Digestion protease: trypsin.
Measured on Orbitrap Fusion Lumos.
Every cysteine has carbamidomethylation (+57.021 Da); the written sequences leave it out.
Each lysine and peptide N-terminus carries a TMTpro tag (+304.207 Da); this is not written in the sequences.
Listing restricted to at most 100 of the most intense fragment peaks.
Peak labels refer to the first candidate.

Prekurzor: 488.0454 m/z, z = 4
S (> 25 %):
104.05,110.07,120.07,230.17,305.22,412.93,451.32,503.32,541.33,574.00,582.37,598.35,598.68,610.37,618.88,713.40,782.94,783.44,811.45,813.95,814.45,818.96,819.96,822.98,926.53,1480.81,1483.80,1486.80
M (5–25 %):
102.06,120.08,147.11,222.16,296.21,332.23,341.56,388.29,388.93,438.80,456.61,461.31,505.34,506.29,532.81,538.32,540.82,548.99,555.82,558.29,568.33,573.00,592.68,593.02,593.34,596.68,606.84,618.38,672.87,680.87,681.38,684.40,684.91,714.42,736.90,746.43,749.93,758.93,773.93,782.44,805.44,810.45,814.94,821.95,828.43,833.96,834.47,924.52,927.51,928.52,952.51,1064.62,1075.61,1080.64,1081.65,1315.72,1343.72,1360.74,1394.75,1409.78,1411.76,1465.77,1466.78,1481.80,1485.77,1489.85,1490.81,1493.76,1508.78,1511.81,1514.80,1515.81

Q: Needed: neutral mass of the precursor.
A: The expression (m/z − 1.00728) × 4 evaluates to 1948.152 Da.

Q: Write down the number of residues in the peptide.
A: Length: 8 residues.

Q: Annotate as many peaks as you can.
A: y1 +K at 451.32, y2 +M at 582.37, y3 +M at 713.40, y4 +D at 828.43, y5 +V at 927.51, b1 +R at 461.31, b3 3+ +KE at 341.56, b5 2+ +VD at 618.88, b5 3+ at 412.93, b6 2+ +M at 684.40, b6 3+ at 456.61, b7 2+ +M at 749.93, b2-NH3 2+ at 438.80, b3-NH3 2+ at 503.32, b5-NH3 2+ at 610.37, b7-H2O at 1480.81, b7-NH3 at 1481.80, imm(E) at 102.06, imm(M) at 104.05, intact tag at 305.22

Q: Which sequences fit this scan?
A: RKEVDMMK
P(correct): 98%

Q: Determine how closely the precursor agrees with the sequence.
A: The deviation from the calculated m/z of 488.0428 is +5.4 ppm.

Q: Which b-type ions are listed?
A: b1, b3, b5, b6 and b7.